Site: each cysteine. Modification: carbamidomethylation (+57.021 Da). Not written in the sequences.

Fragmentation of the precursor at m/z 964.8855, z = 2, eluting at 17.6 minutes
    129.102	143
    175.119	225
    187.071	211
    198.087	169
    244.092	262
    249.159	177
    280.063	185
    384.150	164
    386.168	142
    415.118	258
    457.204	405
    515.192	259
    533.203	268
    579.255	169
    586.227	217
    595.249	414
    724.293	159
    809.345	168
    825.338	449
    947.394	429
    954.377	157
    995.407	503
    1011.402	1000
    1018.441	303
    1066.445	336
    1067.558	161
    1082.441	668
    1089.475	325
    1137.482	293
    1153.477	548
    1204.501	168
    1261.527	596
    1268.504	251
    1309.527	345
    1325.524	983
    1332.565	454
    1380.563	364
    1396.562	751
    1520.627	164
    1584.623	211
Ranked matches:
#1 ASGEGMAGDAAGETEGSM(+15.99)ER (secure, 99%)
Modifications: oxidation on M18; Molecular formula: C72H117N23O35S2; Monoisotopic mass: 1927.7524 Da; Bond coverage: 12 of 19; Protein match: Transforming acidic coiled-coil-containing protein 2 (TACC2, O95359); Protein positions: 1357-1376; Neutral mass: 1927.756 Da; Stretches of unproven order: A1-E4, G5-M6, G16-E19
Identified fragments:
    129.102	143 (unassigned)
    175.119	225 (y1)
    187.071	211 (int. GE)
    198.087	169 (b3-H2O)
    244.092	262 (int. GEG)
    249.159	177 (unassigned)
    280.063	185 (unassigned)
    384.150	164 (b5-H2O)
    386.168	142 (unassigned)
    415.118	258 (unassigned)
    457.204	405 (unassigned)
    515.192	259 (b6-H2O)
    533.203	268 (b6)
    579.255	169 (unassigned)
    586.227	217 (b7-H2O)
    595.249	414 (y5)
    724.293	159 (y6)
    809.345	168 (unassigned)
    825.338	449 (y7)
    947.394	429 (unassigned)
    954.377	157 (y8)
    995.407	503 (unassigned)
    1011.402	1000 (y9)
    1018.441	303 (y10-CH4SO)
    1066.445	336 (unassigned)
    1067.558	161 (unassigned)
    1082.441	668 (y10)
    1089.475	325 (y11-CH4SO)
    1137.482	293 (unassigned)
    1153.477	548 (y11)
    1204.501	168 (y12-CH4SO)
    1261.527	596 (y13-CH4SO)
    1268.504	251 (y12)
    1309.527	345 (unassigned)
    1325.524	983 (y13)
    1332.565	454 (y14-CH4SO)
    1380.563	364 (unassigned)
    1396.562	751 (y14)
    1520.627	164 (y16-CH4SO)
    1584.623	211 (y16)

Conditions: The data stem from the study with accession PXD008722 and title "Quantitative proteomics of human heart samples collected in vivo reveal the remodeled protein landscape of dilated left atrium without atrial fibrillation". Sample species: Homo sapiens. Experimental condition: material: right atrium biopsy; clinical group: mitral valve regurgitation; fraction: 5. For digestion, trypsin was used. Measured on Q Exactive (HCD).